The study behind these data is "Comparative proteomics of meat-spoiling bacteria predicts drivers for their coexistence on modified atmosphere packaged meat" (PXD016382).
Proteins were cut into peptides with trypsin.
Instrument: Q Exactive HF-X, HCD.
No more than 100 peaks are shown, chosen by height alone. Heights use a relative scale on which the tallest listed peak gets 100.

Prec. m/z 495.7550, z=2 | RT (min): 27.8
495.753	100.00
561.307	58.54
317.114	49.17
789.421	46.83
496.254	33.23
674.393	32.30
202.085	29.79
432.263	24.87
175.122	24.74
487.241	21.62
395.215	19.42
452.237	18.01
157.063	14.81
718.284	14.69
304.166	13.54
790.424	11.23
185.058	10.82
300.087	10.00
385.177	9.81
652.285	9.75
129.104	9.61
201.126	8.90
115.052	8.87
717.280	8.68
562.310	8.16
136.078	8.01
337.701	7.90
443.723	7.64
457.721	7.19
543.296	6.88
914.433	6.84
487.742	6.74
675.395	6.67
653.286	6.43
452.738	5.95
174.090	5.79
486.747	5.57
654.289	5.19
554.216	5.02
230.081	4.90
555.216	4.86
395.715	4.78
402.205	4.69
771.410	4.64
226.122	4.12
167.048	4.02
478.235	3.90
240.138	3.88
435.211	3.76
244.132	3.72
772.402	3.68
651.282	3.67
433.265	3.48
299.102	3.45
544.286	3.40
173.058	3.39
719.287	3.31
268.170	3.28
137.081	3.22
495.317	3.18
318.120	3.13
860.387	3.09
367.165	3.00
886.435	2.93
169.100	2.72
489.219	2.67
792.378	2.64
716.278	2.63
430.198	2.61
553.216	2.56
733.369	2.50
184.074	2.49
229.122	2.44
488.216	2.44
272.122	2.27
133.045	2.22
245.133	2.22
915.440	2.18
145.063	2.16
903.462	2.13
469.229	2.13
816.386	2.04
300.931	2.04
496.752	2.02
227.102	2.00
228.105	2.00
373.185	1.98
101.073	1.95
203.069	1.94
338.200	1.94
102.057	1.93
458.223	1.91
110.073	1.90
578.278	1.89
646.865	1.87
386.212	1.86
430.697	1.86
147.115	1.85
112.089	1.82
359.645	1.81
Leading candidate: SNDIEKER
Estimated probability: 0.99
Chemical formula: C39H67N13O17 | Monoisotopic mass: 989.4778 Da | Error: +17.8 ppm | Matched intensity: 74% | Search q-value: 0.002 | Protein's organism: Carnobacterium divergens | Termini: one end was not made by the enzyme | Residues the ladder does not order: none
Fragment matches: 102.057 E immonium, 112.089 R-NH3 immonium, 174.090 a2, 175.122 y1, 184.074 b2-H2O, 185.058 b2-NH3, 201.126 DI-CO internal, 202.085 b2, 229.122 DI internal, 230.081 ND internal, 299.102 b3-H2O, 300.087 b3-NH3, 304.166 y2, 317.114 b3, 318.120 b3 isotope, 337.701 y5++, 338.200 y5++ isotope, 386.212 y6-H2O++, 395.215 y6++, 395.715 y6++ isotope, 402.205 a4, 430.198 b4, 432.263 y3, 433.265 y3 isotope, 443.723 y7-NH3++, 452.237 y7++, 452.738 y7++ isotope, 486.747 parent-H2O++, 487.241 parent-NH3++, 487.742 parent-NH3++ isotope, 495.753 parent++, 496.254 parent++ isotope, 496.752 parent++ 2nd isotope, 543.296 y4-H2O, 544.286 y4-NH3, 561.307 y4, 562.310 y4 isotope, 674.393 y5, 675.395 y5 isotope, 771.410 y6-H2O, 772.402 y6-NH3, 789.421 y6, 790.424 y6 isotope, 816.386 b7, 886.435 y7-NH3, 903.462 y7